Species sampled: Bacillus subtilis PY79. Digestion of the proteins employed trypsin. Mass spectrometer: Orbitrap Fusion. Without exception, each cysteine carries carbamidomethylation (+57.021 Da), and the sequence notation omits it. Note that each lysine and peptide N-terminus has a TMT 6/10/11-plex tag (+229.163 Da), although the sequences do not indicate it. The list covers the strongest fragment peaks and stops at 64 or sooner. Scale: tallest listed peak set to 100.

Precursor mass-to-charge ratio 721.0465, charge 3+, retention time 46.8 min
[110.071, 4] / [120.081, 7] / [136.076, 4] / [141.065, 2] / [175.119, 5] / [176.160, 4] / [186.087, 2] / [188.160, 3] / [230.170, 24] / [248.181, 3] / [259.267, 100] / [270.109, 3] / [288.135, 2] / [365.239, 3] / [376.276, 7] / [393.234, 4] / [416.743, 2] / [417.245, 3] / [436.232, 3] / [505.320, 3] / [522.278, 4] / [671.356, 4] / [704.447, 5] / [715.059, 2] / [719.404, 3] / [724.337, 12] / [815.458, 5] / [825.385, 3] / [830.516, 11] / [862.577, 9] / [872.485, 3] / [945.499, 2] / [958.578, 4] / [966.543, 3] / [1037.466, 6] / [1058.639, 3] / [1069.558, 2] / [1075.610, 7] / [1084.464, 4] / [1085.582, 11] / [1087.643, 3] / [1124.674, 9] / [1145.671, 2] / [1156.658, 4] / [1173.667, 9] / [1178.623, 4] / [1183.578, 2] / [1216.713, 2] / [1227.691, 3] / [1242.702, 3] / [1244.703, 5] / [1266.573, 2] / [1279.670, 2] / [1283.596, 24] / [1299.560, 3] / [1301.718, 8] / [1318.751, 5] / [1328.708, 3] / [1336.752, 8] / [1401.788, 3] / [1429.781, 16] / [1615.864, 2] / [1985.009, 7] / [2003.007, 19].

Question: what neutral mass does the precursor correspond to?
2160.118 Da, the result of (m/z minus 1.00728) times 3.

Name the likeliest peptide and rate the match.
1. YESDTPDFDKEK 0.99

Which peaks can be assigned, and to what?
376.276 is y1; 505.320 is y2; 862.577 is y3; 1124.674 is y5; 1336.752 is y7; 719.404 is y8^2; 393.234 is b1; 522.278 is b2; 724.337 is b4; 825.385 is b5; 1037.466 is b7; 1299.560 is b9; 1318.751 is y7-18; 365.239 is a1; 120.081 is imm. F; 136.076 is imm. Y; 230.170 is intact tag

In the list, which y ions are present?
y1, y2, y3, y5, y7 and y8.

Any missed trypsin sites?
Missed sites: 1, after K10.

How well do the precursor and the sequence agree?
That is an error of -0.9 ppm, since the calculated m/z is 721.0471.

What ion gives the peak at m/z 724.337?
mz=724.337; ion=b4; description=the first 4 residues (YESD), charge 1+